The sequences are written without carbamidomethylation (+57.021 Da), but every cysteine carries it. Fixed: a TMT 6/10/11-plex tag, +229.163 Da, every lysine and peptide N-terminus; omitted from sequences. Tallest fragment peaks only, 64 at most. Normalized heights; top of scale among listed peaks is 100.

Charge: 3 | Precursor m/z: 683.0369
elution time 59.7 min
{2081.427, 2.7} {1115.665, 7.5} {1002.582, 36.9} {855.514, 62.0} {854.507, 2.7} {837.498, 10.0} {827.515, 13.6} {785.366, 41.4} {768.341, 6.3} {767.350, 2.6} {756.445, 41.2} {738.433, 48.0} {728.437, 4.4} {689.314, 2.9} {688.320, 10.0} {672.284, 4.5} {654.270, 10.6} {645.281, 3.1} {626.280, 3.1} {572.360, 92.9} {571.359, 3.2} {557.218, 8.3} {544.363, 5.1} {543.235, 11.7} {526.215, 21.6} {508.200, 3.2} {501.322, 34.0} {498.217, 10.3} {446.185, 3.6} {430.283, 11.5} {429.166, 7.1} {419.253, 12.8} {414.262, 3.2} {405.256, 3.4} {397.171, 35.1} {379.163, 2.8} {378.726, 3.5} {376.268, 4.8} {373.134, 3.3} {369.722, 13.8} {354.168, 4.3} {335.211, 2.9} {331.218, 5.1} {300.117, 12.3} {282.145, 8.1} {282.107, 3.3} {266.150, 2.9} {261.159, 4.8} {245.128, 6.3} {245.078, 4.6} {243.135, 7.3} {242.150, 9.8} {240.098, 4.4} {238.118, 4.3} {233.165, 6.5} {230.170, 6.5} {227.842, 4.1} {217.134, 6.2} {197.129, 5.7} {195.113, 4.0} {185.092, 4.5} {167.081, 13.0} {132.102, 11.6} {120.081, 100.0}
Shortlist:
1. TVAAPSVFIFPPSDEQL, very high
PTMs: only the fixed ones
Share of listed intensity explained: 84%
Bond coverage: 11 of 16
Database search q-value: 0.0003
Neutral mass: 2046.089 Da
Stretches of unproven order: P5-S6, P12-Q16
Annotation: y1 at 132.102, y6 at 688.320, y7 at 785.366, b1 at 331.218, b2 at 430.283, b3 at 501.322, b4 at 572.360, b6 at 756.445, b7 at 855.514, b8 at 1002.582, b9 at 1115.665, y2-H2O at 242.150, y2-NH3 at 243.135, y7-H2O at 767.350, y7-NH3 at 768.341, b6-H2O at 738.433, b7-H2O at 837.498, a4 at 544.363, a7 at 827.515, internal PS-H2O at 167.081, internal PS at 185.092, internal PP at 195.113, internal FP-CO at 217.134, internal FI-CO at 233.165, internal DE at 245.078, internal FP at 245.128, internal FI at 261.159, internal PSD-H2O at 282.107, internal PPS at 282.145, internal PSD at 300.117, internal DEQ at 373.134, internal PPSD at 397.171, internal PPSDE at 526.215, internal PSDEQ at 557.218, internal PPSDEQ at 654.270, imm. F at 120.081, tag ion at 230.170

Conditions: The sample analysed here came from Homo sapiens. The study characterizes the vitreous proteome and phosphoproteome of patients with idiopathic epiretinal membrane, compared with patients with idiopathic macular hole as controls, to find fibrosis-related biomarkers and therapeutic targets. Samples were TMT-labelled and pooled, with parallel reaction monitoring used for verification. Protein digestion was performed with trypsin. Fragmentation was carried out by HCD, with Orbitrap Exploris 480 as the instrument.